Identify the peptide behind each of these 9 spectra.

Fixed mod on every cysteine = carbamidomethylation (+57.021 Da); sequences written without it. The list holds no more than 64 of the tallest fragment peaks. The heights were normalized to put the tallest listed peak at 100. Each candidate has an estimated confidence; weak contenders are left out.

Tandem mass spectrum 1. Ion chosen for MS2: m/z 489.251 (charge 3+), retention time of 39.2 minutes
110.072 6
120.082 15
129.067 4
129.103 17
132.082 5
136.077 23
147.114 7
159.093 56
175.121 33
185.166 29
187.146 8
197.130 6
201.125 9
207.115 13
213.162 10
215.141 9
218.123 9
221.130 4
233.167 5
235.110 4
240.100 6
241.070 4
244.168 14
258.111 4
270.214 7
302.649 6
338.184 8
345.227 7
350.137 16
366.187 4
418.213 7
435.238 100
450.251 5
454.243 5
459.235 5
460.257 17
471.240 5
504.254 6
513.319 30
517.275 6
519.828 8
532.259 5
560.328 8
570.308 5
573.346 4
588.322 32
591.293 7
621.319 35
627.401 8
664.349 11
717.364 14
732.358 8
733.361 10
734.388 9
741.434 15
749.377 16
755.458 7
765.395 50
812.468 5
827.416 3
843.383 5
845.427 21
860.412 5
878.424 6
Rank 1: KAMTGVEQWPYR
Est. probability: 0.99
Bond coverage: 6 of 11
Order taken from the database: K1-V6
Ions assigned: 136.077 imm Y; 159.093 imm W; 175.121 y1; 218.123 y3(2+); 240.100 EQ-18 internal; 258.111 EQ internal; 302.649 y4-17(2+); 338.184 y2; 418.213 y3-17; 435.238 y3; 471.240 b5-18; 560.328 a6; 570.308 b6-18; 588.322 b6; 621.319 y4; 717.364 b7; 732.358 y5-17; 749.377 y5; 827.416 b8-18; 845.427 b8; 860.412 y6-18; 878.424 y6

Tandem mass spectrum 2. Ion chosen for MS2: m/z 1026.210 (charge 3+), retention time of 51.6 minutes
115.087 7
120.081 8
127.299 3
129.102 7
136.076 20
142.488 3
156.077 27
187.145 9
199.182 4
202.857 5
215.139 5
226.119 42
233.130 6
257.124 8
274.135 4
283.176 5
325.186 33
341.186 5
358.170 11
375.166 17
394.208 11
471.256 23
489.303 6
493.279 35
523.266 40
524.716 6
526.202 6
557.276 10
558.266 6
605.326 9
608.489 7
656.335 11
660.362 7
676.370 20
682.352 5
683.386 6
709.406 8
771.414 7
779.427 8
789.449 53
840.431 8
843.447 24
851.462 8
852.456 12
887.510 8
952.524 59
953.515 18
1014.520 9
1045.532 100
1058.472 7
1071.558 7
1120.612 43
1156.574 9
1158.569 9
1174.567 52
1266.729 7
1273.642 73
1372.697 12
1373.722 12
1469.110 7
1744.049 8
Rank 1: SKLEFAIYPAPQVSTAVVEPYNSILTTH with an M+1 precursor
Est. probability: 0.90
Bond coverage: 13 of 27
Order taken from the database: S1-F5, P9-A10, P11-A16, P20-I24
Ions assigned: 120.081 imm F; 136.076 imm Y; 156.077 y1; 187.145 LT-28 internal; 215.139 LT internal; 226.119 PQ internal; 257.124 y2; 325.186 PQV internal; 358.170 y3; 375.166 PYN internal; 394.208 PAPQ internal; 471.256 y4; 493.279 PAPQV internal; 523.266 y9(2+); 605.326 b5; 676.370 b6; 789.449 b7; 843.447 b16-18(2+); 852.456 b16(2+); 952.524 b8; 1045.532 y9; 1120.612 b10; 1156.574 y10-18; 1174.567 y10; 1273.642 y11; 1372.697 y12

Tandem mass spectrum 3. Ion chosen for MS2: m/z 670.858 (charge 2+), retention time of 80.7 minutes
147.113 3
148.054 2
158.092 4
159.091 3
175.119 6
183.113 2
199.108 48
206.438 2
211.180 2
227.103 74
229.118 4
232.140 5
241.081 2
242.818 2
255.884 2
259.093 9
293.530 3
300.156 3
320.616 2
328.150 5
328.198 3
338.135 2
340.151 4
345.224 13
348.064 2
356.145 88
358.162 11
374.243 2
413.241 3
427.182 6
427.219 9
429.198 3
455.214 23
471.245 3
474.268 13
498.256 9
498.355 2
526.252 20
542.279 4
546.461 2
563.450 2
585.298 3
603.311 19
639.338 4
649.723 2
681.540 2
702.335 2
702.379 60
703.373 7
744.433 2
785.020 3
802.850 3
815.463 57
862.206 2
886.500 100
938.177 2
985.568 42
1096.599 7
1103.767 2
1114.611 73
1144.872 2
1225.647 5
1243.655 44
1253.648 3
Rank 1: PEEVAIVEELGR
Est. probability: 0.99
Bond coverage: 11 of 11
Order taken from the database: none
Ions assigned: 158.092 y1-17; 175.119 y1; 199.108 a2; 227.103 b2; 229.118 EV internal; 232.140 y2; 241.081 EE-18 internal; 259.093 EE internal; 300.156 EVA internal; 328.150 a3; 328.198 y3-17; 338.135 b3-18; 340.151 EEV-18 internal; 345.224 y3; 356.145 b3; 358.162 EEV internal; 413.241 EVAI internal; 427.219 a4; 429.198 EEVA internal; 455.214 b4; 471.245 IVEE internal; 474.268 y4; 498.256 a5; 526.252 b5; 585.298 y5-18; 603.311 y5; 639.338 b6; 702.379 y6; 815.463 y7; 886.500 y8; 985.568 y9; 1096.599 y10-18; 1114.611 y10; 1225.647 y11-18; 1243.655 y11

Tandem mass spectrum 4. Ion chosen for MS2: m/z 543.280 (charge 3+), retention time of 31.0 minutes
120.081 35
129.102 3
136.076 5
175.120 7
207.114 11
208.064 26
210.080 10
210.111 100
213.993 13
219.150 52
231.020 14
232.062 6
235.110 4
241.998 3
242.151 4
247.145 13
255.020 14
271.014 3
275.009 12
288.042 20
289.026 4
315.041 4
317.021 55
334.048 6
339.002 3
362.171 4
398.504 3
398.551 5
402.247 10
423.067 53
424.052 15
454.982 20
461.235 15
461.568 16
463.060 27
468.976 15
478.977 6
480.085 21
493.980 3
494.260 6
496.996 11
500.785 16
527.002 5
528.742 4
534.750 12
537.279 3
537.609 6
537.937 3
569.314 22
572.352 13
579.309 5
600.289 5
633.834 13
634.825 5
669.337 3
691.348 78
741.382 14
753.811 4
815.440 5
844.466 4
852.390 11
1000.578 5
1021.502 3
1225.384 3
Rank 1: FVDEHGKDQGINIR
Est. probability: 0.99
Bond coverage: 9 of 13
Order taken from the database: G6-K7, D8-Q9, G10-I11, N12-I13
Ions assigned: 120.081 imm F; 175.120 y1; 219.150 a2; 247.145 b2; 362.171 b3; 402.247 y3; 461.235 y12(3+); 461.568 y12(3+) iso1; 494.260 y13(3+); 500.785 y9(2+); 528.742 b9(2+); 537.279 p-18(3+); 537.609 p-17(3+); 569.314 y10(2+); 572.352 y5; 633.834 y11(2+); 691.348 y12(2+); 815.440 y7

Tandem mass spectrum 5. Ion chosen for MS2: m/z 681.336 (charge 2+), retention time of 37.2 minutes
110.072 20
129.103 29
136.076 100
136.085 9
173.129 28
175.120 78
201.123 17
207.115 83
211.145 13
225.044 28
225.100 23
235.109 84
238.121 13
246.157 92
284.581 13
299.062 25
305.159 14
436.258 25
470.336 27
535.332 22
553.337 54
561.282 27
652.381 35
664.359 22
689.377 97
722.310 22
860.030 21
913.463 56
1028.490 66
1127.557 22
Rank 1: AYVDSHKWEAR
Est. probability: 0.99
Bond coverage: 7 of 10
Order taken from the database: A1-Y2, S5-H6, W8-E9
Ions assigned: 110.072 imm H; 136.076 imm Y; 175.120 y1; 207.115 a2; 225.100 SH internal; 235.109 b2; 246.157 y2; 561.282 y4; 689.377 y5; 913.463 y7; 1028.490 y8; 1127.557 y9

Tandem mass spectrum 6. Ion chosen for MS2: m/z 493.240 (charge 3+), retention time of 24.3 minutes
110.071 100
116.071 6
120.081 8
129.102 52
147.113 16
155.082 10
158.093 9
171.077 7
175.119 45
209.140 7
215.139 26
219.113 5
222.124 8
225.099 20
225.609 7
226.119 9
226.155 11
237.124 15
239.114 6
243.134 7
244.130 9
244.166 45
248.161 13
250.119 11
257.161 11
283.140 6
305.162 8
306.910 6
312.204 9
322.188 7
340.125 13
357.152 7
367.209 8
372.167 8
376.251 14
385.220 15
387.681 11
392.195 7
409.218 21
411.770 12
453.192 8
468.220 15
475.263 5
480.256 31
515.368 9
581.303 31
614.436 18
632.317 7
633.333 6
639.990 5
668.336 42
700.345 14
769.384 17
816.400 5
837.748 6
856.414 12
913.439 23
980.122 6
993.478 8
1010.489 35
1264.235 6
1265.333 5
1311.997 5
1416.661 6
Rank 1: HSDKPGSTSTASFR
Est. probability: 0.99
Bond coverage: 12 of 13
Order taken from the database: H1-S2
Ions assigned: 110.071 imm H; 120.081 imm F; 155.082 PG internal; 158.093 y1-17; 175.119 y1; 225.099 b2; 225.609 b4-18(2+); 226.155 KP internal; 244.130 DK internal; 283.140 b5(2+); 305.162 y2-17; 322.188 y2; 340.125 b3; 392.195 y3-17; 409.218 y3; 468.220 b4; 480.256 y4; 581.303 y5; 668.336 y6; 769.384 y7; 856.414 y8; 913.439 y9; 1010.489 y10

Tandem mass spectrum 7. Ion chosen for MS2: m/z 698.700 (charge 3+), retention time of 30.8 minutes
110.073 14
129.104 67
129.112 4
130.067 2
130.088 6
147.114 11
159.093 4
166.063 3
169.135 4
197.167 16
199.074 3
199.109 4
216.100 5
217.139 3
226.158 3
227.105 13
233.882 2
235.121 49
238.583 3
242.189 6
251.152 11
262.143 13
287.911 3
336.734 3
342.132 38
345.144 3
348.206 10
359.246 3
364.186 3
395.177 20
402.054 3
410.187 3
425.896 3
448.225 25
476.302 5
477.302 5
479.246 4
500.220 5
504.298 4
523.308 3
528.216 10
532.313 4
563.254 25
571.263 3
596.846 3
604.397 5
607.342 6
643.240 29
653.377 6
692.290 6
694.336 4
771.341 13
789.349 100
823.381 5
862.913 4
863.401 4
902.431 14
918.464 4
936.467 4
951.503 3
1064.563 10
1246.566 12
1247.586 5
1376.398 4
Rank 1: KIKPHLMSQELPEDWDK
Est. probability: 0.99
Bond coverage: 13 of 16
Order taken from the database: K1-I2, P4-H5, S8-Q9
Ions assigned: 110.073 imm H; 129.104 y1-18; 130.088 y1-17; 147.114 y1; 159.093 imm W; 199.109 PE-28 internal; 216.100 y3-17(2+); 226.158 KP internal; 227.105 PE internal; 235.121 PH internal; 242.189 b2; 251.152 HL internal; 262.143 y2; 342.132 PED internal; 345.144 SQE internal; 348.206 PHL internal; 359.246 b6(2+); 395.177 y6(2+); 448.225 y3; 476.302 IKPH internal; 479.246 PHLM internal; 523.308 b9-18(2+); 528.216 PEDW internal; 532.313 b9(2+); 563.254 y4; 571.263 y9-18(2+); 596.846 b10(2+); 604.397 b5; 643.240 PEDWD internal; 653.377 b11(2+); 692.290 y5; 694.336 PHLMSQ internal; 771.341 y6-18; 789.349 y6; 862.913 y14(2+); 902.431 y7; 1246.566 y10

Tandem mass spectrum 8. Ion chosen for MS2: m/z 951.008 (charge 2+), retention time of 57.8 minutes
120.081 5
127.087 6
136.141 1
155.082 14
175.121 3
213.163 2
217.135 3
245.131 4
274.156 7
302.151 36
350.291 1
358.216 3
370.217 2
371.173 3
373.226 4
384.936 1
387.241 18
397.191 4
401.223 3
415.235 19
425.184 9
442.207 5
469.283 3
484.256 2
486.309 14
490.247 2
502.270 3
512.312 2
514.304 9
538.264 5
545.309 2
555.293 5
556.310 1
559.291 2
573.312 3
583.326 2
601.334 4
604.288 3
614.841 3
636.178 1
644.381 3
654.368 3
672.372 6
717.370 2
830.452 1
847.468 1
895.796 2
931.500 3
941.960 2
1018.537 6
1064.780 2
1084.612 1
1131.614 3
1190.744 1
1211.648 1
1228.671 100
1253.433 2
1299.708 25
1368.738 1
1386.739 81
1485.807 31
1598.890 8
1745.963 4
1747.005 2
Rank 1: (+42.01)-PYLVSAPLSTIINWER
Est. probability: 0.99
Bond coverage: 13 of 15
Order taken from the database: P1-Y2, W14-E15
Ions assigned: 175.121 y1; 490.247 y3; 512.312 PLSTI internal; 604.288 y4; 614.841 y10(2+); 717.370 y5; 830.452 y6; 931.500 y7; 1018.537 y8; 1131.614 y9; 1211.648 y10-17; 1228.671 y10; 1299.708 y11; 1368.738 y12-18; 1386.739 y12; 1485.807 y13; 1598.890 y14

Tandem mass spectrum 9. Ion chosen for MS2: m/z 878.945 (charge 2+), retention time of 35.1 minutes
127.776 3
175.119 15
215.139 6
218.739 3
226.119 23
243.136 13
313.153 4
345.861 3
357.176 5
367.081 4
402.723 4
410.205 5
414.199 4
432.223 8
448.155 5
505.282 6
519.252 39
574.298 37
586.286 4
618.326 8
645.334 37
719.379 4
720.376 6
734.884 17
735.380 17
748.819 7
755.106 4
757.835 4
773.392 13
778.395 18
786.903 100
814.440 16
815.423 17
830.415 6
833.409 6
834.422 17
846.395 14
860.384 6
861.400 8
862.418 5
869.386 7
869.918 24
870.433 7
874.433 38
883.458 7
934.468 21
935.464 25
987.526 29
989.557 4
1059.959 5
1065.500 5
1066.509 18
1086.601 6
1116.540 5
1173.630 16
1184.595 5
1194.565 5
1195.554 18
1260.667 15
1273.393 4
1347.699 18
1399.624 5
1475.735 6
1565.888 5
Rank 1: PSPQSSSVITQAPSTNR
Est. probability: 0.99
Bond coverage: 13 of 16
Order taken from the database: P13-N16
Ions assigned: 175.119 y1; 215.139 IT internal; 226.119 PQ internal; 313.153 SPQ internal; 410.205 b4; 574.298 y5; 586.286 PQSSSV internal; 645.334 y6; 773.392 y7; 778.395 y15-17(2+); 786.903 y15(2+); 830.415 y16(2+); 870.433 p-17(2+); 874.433 y8; 883.458 b9; 987.526 y9; 1086.601 y10; 1173.630 y11; 1260.667 y12; 1347.699 y13; 1475.735 y14
Probably mixed in: IENGM(+15.99)EMTNTVSQER [z=2] - 243.136 b2; 357.176 b3; 414.199 b4; 432.223 y3; 519.252 y4; 618.326 y5; 833.409 y7; 934.468 y8; 1065.500 y9

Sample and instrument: The sample comes from Homo sapiens. Ions fragmented via HCD.